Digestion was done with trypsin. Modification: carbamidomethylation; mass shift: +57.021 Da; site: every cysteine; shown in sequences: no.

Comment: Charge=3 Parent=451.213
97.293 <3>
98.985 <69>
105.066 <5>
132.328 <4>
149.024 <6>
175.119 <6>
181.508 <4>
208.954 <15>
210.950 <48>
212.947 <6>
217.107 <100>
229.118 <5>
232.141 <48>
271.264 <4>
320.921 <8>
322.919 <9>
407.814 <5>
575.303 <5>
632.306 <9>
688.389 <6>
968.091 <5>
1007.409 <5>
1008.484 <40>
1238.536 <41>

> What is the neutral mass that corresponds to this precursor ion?
Computed: 1350.617 Da. Method: (m/z − 1.00728) × 3.

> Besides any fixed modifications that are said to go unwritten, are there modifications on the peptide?
No modifications to list.

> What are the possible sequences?
LDDGYRGVEDGR
Estimated probability: 99%

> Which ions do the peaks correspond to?
y2 at 232.141; y11 at 1238.536; y9 at 1008.484; y6 at 632.306; y1 at 175.119; b2 at 229.118

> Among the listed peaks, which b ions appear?
b2.

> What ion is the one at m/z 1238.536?
The ion at m/z 1238.536 is y11, corresponding to the last 11 residues (DDGYRGVEDGR), charge 1+.

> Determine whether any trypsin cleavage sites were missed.
1 (after R6).

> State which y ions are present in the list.
y1, y2, y6, y9 and y11.